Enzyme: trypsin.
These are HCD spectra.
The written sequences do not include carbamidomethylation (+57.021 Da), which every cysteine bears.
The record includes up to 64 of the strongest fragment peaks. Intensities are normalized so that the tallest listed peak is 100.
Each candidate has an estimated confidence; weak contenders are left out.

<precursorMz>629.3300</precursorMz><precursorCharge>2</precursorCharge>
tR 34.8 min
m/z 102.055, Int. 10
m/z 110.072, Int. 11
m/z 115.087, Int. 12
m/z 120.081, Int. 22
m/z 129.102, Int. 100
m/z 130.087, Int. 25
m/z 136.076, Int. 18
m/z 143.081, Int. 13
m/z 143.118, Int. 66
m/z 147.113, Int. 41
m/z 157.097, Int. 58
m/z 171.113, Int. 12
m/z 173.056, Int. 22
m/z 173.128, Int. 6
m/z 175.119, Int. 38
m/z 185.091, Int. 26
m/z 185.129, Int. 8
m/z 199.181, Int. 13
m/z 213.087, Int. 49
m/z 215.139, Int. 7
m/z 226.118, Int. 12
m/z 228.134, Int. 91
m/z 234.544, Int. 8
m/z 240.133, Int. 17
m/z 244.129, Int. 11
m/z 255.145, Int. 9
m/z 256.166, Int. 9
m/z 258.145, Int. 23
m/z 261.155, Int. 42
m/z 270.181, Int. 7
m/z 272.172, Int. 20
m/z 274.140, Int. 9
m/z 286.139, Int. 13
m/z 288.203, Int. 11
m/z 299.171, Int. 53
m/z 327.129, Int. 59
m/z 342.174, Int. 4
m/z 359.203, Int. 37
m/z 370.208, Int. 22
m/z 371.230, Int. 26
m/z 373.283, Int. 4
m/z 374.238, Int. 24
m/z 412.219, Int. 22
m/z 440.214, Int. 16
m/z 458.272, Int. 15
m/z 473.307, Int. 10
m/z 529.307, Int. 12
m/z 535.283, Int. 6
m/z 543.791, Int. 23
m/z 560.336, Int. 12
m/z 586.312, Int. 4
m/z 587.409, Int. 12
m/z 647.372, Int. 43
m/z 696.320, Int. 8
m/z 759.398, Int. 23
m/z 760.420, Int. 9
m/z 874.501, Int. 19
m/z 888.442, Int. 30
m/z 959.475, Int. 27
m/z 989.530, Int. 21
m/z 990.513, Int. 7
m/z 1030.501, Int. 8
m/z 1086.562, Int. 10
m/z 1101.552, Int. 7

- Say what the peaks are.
  102.055: Imm-E
129.102: a1
157.097: b1
175.119: y1
228.134: b2
240.133: internal AVS-H2O
255.145: y2-NH3
258.145: internal AVS
272.172: y2
299.171: b3
342.174: y3-NH3
359.203: y3
370.208: b4
458.272: y4
529.307: y5
759.398: y7
888.442: y8
959.475: y9
1101.552: y11

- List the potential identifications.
  (+43.01)-LAAAEETAVSPR
Confidence: fairly high, 90%

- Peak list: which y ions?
  y1, y2, y3, y4, y5, y7, y8, y9 and y11.

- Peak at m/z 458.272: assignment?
  m/z 458.272 = y4; the last 4 residues (VSPR), charge 1+.